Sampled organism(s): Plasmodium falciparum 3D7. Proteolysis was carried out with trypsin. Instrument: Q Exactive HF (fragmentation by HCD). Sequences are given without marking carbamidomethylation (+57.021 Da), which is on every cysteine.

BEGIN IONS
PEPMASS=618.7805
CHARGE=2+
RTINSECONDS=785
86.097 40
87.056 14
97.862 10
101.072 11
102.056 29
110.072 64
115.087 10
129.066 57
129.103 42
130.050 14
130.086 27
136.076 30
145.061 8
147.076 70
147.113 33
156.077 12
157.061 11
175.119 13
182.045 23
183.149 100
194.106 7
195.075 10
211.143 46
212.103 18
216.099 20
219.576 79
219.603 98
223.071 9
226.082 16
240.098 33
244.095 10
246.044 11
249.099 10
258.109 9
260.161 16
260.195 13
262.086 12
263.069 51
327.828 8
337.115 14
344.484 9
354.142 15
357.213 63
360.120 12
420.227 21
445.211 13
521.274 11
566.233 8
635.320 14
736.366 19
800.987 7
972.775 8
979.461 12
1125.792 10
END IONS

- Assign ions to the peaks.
  86.097  imm. L/I
87.056  imm. N
101.072  imm. Q
102.056  a1
129.103  y1-18
130.086  y1-17
147.113  y1
240.098  b2-18
258.109  b2
260.195  y2
354.142  b3-18
420.227  y3
521.274  y4
635.320  y5
736.366  y6
979.461  y8

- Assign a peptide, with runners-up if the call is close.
  EQNETNTCIK - confident

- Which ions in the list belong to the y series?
  y1, y2, y3, y4, y5, y6 and y8.

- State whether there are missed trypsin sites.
  It has none.